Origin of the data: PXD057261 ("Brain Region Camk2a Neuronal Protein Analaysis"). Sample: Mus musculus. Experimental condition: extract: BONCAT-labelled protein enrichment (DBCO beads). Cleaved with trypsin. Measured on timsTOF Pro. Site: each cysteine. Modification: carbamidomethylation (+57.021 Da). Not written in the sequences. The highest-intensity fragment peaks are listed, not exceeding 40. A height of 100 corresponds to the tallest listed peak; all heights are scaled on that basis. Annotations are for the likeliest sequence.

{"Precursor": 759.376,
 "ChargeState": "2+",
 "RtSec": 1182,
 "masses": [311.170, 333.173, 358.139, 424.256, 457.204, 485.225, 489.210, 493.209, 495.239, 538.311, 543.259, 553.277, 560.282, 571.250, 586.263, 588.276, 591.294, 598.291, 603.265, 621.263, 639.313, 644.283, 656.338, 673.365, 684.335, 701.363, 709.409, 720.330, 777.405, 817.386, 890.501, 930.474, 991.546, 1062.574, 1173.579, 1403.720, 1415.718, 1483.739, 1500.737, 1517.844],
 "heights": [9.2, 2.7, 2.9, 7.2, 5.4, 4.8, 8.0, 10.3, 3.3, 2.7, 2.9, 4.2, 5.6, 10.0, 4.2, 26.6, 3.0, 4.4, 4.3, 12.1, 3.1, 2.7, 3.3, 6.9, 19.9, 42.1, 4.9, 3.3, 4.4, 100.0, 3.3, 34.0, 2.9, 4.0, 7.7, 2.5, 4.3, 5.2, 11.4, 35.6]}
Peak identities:
int PNV: 311.170
y3: 333.173
b3-NH3: 358.139
int PNVL: 424.256
b4: 489.210
y4: 493.209
a5: 560.282
b5-NH3: 571.250
b5: 588.276
y5-H2O: 603.265
y5: 621.263
a6: 673.365
b6-NH3: 684.335
b6: 701.363
y6: 720.330
y7: 817.386
y8: 930.474
Best match: YNPNVLPVQCT[Formyl]GK (60%) or YNPNVLPVQCTGK[Formyl] (30%)
Taxon: Mus musculus
Measured neutral mass: 1516.737 Da